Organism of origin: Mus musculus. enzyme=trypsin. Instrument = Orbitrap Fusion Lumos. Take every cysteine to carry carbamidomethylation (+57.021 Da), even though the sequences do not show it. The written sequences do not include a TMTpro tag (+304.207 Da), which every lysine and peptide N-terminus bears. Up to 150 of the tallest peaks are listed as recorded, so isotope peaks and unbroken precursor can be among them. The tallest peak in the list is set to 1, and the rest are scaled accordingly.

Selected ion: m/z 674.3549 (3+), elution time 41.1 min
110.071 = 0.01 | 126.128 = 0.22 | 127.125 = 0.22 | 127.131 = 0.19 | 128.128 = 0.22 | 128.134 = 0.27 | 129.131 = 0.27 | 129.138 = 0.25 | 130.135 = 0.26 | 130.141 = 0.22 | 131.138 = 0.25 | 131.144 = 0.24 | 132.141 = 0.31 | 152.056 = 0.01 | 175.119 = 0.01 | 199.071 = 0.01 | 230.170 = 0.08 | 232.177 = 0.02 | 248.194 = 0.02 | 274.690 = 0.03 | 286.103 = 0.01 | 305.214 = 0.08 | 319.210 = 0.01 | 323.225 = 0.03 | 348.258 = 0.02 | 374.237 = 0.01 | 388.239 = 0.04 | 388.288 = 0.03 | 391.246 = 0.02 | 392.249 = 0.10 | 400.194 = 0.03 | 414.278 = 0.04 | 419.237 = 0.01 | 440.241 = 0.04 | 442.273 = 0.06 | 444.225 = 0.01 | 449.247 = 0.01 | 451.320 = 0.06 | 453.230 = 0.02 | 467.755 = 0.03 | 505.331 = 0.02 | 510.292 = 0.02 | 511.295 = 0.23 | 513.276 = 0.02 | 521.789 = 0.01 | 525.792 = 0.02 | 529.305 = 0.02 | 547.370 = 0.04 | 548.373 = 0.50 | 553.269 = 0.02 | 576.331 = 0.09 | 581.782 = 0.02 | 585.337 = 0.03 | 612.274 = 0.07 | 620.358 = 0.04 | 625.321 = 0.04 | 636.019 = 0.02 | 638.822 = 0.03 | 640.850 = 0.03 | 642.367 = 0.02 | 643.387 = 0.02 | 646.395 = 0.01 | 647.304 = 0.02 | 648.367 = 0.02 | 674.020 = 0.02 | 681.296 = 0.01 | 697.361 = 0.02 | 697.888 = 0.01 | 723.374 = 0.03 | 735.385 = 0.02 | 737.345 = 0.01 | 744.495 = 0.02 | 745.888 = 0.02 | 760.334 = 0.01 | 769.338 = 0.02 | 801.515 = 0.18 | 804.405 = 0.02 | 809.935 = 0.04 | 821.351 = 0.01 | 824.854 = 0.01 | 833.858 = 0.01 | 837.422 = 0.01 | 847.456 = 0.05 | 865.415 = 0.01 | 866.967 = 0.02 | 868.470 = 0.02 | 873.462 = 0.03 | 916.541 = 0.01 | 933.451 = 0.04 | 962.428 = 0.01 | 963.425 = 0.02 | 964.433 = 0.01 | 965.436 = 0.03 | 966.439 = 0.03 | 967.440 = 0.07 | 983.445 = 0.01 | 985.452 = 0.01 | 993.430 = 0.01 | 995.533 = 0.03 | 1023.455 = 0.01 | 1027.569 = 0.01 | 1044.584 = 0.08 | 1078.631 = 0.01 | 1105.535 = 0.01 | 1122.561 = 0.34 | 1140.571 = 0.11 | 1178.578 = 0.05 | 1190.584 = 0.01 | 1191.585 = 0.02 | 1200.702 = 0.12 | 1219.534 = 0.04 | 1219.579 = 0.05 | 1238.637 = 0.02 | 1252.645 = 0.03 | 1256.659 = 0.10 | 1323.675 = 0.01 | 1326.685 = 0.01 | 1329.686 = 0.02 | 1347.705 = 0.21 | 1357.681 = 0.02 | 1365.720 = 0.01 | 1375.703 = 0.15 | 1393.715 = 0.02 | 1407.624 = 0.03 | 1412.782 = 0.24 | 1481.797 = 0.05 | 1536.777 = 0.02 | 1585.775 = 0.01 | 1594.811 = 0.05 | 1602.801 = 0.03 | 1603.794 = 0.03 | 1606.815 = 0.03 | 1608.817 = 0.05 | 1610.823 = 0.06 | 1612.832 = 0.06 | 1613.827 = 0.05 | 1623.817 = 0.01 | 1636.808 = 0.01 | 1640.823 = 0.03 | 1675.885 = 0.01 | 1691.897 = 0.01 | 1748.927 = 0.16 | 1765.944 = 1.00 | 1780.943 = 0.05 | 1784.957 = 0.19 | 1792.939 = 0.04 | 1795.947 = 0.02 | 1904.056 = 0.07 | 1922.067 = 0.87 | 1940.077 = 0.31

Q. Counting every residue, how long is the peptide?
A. 12 residues in total.

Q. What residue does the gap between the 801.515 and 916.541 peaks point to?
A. The spacing comes out at 115.026. That corresponds to aspartate (D), residue mass 115.027.

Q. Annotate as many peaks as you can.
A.
y1 +K	451.320
y2 +P	548.373
y2++	274.690
y4 +PV	744.495
y5 +G	801.515
y6 +D	916.541
y8 +RQ	1200.702
y10 +PD	1412.782
b1 +H	442.273
b4 +S[Phospho]PD	821.351
b10++	737.345
y7-NH3	1027.569
y10-H2O++	697.888
y11-H3PO4	1481.797
b2-H3PO4	511.295
b4-H3PO4	723.374
b5-H3PO4++	440.241
b7-H3PO4	1122.561
b9-H3PO4++	638.822
b10-H3PO4	1375.703
a1	414.278
internal-DRQ	400.194
internal-PDRQD	612.274
immonium H	110.071
cleaved tag	305.214
reporter ion	126.128
reporter ion	127.125
reporter ion	127.131
reporter ion	128.128
reporter ion	128.134
reporter ion	129.131
reporter ion	129.138
reporter ion	130.135
reporter ion	130.141
reporter ion	131.138
reporter ion	131.144
reporter ion	132.141

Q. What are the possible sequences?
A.
  HS[Phospho]PDRQDGPVPK | 99%

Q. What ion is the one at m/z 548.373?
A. m/z 548.373 = y2; the last 2 residues (PK), charge 1+.

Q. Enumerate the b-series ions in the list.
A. b1, b4 and b10.

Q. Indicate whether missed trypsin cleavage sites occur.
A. The peptide has 1, after R5.